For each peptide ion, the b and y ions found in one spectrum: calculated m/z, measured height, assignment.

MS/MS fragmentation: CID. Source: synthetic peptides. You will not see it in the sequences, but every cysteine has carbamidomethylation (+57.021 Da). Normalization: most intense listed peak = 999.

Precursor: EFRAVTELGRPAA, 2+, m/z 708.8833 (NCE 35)
[
258.145=260 y3
414.246=140 y4
433.219=20 b3
471.267=340 y5
504.257=70 b4
580.315=160 b10++
584.352=170 y6
603.325=130 b5
628.841=50 b11++
664.359=220 b12++
814.442=290 y8
833.415=80 b7
913.510=130 y9
946.499=190 b8
984.547=50 y10
1003.521=120 b9
1159.622=999 b10
]

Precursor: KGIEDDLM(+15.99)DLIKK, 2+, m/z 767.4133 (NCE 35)
[
275.208=103 y2
388.292=34 y3
428.250=69 b4
501.376=276 y4
517.229=69 b9++
543.277=207 b5
616.403=69 y5
658.304=241 b6
674.855=69 y11++
694.361=69 b12++
703.366=999 y12++
771.388=34 b7
876.522=207 y7
918.424=34 b8
991.549=207 y8
1033.451=413 b9
1106.576=138 y9
1146.535=207 b10
1235.619=69 y10
1259.619=586 b11
1387.714=138 b12
1405.724=103 y12
]

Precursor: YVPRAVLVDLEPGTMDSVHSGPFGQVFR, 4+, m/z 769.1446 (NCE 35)
[
497.759=30 y9++
507.293=20 b9++
563.835=60 b10++
606.958=589 y17+++
628.356=210 b11++
649.972=30 y18+++
659.339=10 y12++
686.398=20 b6
687.667=20 y19+++
705.393=20 b13++
716.852=40 y13++
726.009=10 y20+++
753.404=10 y6
782.372=10 y14++
799.482=30 b7
832.896=20 y15++
850.457=10 y7
861.407=50 y16++
885.107=10 b25+++
898.551=70 b8
907.478=10 y8
909.933=999 y17++
937.813=110 y26+++
974.455=40 y18++
994.510=20 y9
1013.578=40 b9
1030.997=20 y19++
1088.510=40 y20++
1126.662=20 b10
1255.704=80 b11
]

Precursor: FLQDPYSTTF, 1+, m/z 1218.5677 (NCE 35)
[
389.218=10 b3
455.214=10 y4
504.245=100 b4
601.298=30 b5
715.330=999 y6
764.361=440 b6
830.357=270 y7
851.393=410 b7
952.441=999 b8
958.415=160 y8
1053.489=969 b9
1071.499=30 y9
]